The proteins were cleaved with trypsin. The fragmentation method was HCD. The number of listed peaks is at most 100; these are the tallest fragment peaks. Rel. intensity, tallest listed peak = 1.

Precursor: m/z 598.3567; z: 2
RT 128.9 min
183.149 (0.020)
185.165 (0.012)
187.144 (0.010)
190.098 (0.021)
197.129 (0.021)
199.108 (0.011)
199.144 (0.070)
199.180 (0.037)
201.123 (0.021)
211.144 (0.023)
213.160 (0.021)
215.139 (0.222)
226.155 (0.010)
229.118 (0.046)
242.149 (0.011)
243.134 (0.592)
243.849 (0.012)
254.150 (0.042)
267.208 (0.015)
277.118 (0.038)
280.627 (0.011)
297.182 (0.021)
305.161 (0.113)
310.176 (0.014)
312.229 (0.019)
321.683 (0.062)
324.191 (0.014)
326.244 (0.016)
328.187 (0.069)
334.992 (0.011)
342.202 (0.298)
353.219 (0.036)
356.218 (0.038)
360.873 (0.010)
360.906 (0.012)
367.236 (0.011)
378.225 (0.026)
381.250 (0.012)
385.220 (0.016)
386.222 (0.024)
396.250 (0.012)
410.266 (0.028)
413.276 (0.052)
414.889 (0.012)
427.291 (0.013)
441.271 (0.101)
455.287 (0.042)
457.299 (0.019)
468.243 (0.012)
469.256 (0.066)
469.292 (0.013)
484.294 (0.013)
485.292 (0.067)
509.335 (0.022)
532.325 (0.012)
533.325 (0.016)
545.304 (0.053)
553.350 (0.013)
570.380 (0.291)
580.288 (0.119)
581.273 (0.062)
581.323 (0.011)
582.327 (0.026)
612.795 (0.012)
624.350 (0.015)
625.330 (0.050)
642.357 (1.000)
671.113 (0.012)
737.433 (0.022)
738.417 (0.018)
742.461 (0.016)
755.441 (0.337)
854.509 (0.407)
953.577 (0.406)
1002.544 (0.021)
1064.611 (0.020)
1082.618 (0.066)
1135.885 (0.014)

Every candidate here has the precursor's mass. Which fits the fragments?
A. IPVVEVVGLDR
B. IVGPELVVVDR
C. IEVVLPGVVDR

Best fit: C
b and y ions matched in the spectrum: 2 for A, 3 for B and 11 for C.

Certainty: very high
Peak assignments: internal LP-28 183.149, internal VL-28 185.165, internal VV 199.144, internal EV-28 201.123, internal LP 211.144, internal VL 213.160, a2 215.139, internal EV 229.118, b2 243.134, internal PGV 254.150, internal EVV-18 310.176, internal VVL 312.229, y6^2 321.683, b3-18 324.191, internal EVV 328.187, b3 342.202, internal PGVV 353.219, internal VLPG 367.236, y7^2 378.225, a4 413.276, b4 441.271, internal PGVVD 468.243, y5 545.304, y6-18 624.350, y6-17 625.330, y6 642.357, y7-18 737.433, y7-17 738.417, y7 755.441, y8 854.509, y9 953.577, y10-18 1064.611, y10 1082.618